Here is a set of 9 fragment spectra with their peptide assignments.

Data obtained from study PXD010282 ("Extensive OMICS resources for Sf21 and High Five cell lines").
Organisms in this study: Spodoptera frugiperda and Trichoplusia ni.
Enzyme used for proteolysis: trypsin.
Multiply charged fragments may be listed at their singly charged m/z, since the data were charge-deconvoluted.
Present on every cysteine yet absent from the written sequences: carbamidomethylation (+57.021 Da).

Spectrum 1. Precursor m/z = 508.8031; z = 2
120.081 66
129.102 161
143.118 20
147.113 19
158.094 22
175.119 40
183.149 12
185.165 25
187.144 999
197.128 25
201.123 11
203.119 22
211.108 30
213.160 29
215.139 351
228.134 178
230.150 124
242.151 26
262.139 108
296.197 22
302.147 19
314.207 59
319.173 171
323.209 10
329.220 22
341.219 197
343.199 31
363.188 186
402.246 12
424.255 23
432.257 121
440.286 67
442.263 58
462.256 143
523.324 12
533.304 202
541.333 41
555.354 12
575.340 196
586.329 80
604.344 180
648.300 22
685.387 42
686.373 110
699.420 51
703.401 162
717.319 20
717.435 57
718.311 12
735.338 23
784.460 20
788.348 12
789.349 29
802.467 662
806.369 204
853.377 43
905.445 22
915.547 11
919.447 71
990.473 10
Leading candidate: TIVQIVTKD (near certain)
Mods: none; Calculated mass: 1015.5914 Da; Bonds covered: 7 of 8; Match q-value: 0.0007; Order not shown by the fragments: K8-D9
Peak labels:
a2+	187.14
y7+	802.47
b2+	215.14
internal-IVQ	341.22
y5+	575.34
y3+	363.19
internal-VQ	228.13
y6+	703.40
y4+	462.26
internal-TK	230.15
y6-NH3+	686.37
y2+	262.14
internal-VQIV	440.29
b3+	314.21
b4+	442.26
y6-H2O+	685.39
y6-H2O++	343.20
internal-IV	213.16
internal-QI	242.15
internal-IV-CO	185.17
b2-H2O+	197.13
b4-H2O+	424.26
b3-H2O+	296.20
internal-VTK	329.22
y7-H2O+	784.46
b5+	555.35
y8+	915.55
internal-VT	201.12

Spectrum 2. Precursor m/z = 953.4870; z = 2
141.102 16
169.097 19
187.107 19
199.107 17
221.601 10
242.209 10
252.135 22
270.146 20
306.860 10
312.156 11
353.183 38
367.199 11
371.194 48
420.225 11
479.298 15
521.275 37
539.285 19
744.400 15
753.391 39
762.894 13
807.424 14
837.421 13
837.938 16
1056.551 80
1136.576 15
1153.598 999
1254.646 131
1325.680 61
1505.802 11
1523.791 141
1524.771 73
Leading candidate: DVPAPTATPPNTATATQPR (very likely)
Mods: none; Calculated mass: 1904.9592 Da; Bonds covered: 7 of 18; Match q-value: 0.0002; Order not shown by the fragments: D1-P3, P5-T6, P10-T12, A13-R19
Peak labels:
y11+	1153.60
y15+	1523.79
y12+	1254.65
y10+	1056.55
y13+	1325.68
internal-PTAT	371.19
b8+	753.39
internal-APT-H2O	252.14
internal-APT	270.15
internal-PA	169.10
a2+	187.11
internal-PAPTAT	539.29
internal-PT	199.11
y17-NH3++	837.94
internal-PA-CO	141.10
y7+	744.40
y11-NH3+	1136.58
b3+	312.16
internal-PAPT	367.20

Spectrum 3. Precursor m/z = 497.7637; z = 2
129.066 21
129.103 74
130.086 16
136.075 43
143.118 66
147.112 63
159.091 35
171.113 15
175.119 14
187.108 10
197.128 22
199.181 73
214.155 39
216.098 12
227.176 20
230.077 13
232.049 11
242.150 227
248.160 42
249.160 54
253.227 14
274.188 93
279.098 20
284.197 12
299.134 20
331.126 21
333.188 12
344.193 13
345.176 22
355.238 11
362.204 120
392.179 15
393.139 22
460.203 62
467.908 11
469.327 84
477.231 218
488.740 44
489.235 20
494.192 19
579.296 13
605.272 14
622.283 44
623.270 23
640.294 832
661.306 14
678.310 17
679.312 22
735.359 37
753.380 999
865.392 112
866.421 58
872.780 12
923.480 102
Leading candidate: AGILYDNTK (near certain)
Mods: none; Calculated mass: 993.5131 Da; Bonds covered: 8 of 8; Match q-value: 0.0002; Order not shown by the fragments: none
Peak labels:
y6+	753.38
y5+	640.29
b3+	242.15
y4+	477.23
y3+	362.20
y8+	923.48
y1-H2O+	129.10
internal-IL-CO	199.18
internal-GI-CO	143.12
y1+	147.11
y4-NH3+	460.20
y5-H2O+	622.28
imm(Y)	136.08
y2+	248.16
a3+	214.16
y5-NH3+	623.27
y3-NH3+	345.18
internal-YDN	393.14
b2+	129.07
internal-DNT	331.13
internal-IL	227.18
internal-YD	279.10
internal-YDNT	494.19
y1-NH3+	130.09
internal-GI	171.11
internal-LYD	392.18
y3-H2O+	344.19
internal-DN	230.08
internal-GIL	284.20
internal-NT	216.10
b4+	355.24

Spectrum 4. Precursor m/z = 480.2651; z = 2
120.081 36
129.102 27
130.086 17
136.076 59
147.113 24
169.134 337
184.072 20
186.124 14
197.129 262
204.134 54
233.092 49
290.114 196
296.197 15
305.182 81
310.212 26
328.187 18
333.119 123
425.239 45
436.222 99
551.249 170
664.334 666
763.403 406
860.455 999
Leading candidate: VPVIDMTGK (near certain)
Mods: none; Calculated mass: 958.5158 Da; Bonds covered: 8 of 8; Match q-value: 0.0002; Order not shown by the fragments: none
Peak labels:
y8+	860.46
y6+	664.33
y7+	763.40
a2+	169.13
b2+	197.13
y5+	551.25
y4+	436.22
y3+	305.18
y2+	204.13
internal-PVID	425.24
y1-H2O+	129.10
internal-PVI	310.21
y1+	147.11
internal-VID	328.19
y1-NH3+	130.09
b3+	296.20
y2-H2O+	186.12

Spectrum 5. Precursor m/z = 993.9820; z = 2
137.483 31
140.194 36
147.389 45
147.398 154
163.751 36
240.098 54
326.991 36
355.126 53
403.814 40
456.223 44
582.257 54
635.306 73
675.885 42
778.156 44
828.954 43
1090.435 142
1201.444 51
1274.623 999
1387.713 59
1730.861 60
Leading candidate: QQDIDLPSLQVDETTER (very likely)
Mods: none; Calculated mass: 1985.9542 Da; Bonds covered: 4 of 16; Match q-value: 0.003; Order not shown by the fragments: D3-D5, P7-D12, E13-R17
Peak labels:
y11+	1274.62
y5+	635.31
y15+	1730.86
y12+	1387.71
b2-NH3+	240.10
b5-H2O+	582.26
b3-NH3+	355.13

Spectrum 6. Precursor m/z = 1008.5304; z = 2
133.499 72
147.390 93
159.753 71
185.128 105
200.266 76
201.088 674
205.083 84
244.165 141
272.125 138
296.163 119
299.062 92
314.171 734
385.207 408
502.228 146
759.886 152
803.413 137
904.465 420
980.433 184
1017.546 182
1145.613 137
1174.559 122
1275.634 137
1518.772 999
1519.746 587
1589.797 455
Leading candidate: EAIIAPFEQITETVETPK (near certain)
Mods: none; Calculated mass: 2015.0463 Da; Bonds covered: 9 of 17; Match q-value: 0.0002; Order not shown by the fragments: E1-A2, P6-E8, E12-T16, P17-K18
Peak labels:
y13+	1518.77
b3+	314.17
b2+	201.09
y14+	1589.80
y8+	904.47
y9+	1017.55
y13++	759.89
internal-PFEQ	502.23
y2+	244.17
y7+	803.41
y10+	1145.61
b3-H2O+	296.16
internal-AI	185.13

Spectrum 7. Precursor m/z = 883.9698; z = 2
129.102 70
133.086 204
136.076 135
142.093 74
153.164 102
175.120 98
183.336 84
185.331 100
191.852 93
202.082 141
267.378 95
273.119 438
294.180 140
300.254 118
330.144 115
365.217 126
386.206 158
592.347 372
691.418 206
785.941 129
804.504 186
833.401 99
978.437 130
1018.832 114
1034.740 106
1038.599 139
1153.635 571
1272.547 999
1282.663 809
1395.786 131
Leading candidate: VSGGALEDSFLVAGVAFK (very likely)
Mods: none; Calculated mass: 1765.9251 Da; Bonds covered: 8 of 17; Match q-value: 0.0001; Order not shown by the fragments: V1-L6, S9-F10, A13-V15, F17-K18
Peak labels:
y12+	1282.66
y11+	1153.64
internal-SGGA	273.12
y6+	592.35
y7+	691.42
y8+	804.50
internal-SGG	202.08
y2+	294.18
y10+	1038.60
y3+	365.22
y1-H2O+	129.10

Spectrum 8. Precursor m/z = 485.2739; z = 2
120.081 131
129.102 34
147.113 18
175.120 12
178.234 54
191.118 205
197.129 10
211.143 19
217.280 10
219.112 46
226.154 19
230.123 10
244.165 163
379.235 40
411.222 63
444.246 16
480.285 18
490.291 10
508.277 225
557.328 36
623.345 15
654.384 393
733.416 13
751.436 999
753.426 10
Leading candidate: AFPPLAEPK (near certain)
Mods: none; Calculated mass: 968.5331 Da; Bonds covered: 6 of 8; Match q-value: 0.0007; Order not shown by the fragments: A1-F2, A6-E7
Peak labels:
y7+	751.44
y6+	654.38
internal-PPLAE	508.28
a2+	191.12
y2+	244.17
imm(F)	120.08
internal-PLAE	411.22
b2+	219.11
internal-PPLA	379.24
y5+	557.33
y1-H2O+	129.10
y2-H2O+	226.15
internal-PL	211.14
y1+	147.11
y4+	444.25
y7-H2O+	733.42

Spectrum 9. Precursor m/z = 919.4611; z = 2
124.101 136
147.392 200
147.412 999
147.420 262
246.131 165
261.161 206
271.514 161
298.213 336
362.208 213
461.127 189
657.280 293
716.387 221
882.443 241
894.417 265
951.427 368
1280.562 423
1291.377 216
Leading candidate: IALFIAEEGPQCFQSK (very likely)
Mods: only the fixed ones; Calculated mass: 1836.9080 Da; Bonds covered: 5 of 15; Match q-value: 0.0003; Order not shown by the fragments: I1-L3, F4-I5, A6-E8, P10-F13, Q14-K16
Peak labels:
y11+	1280.56
y8+	951.43
b3+	298.21
y7+	894.42
y3+	362.21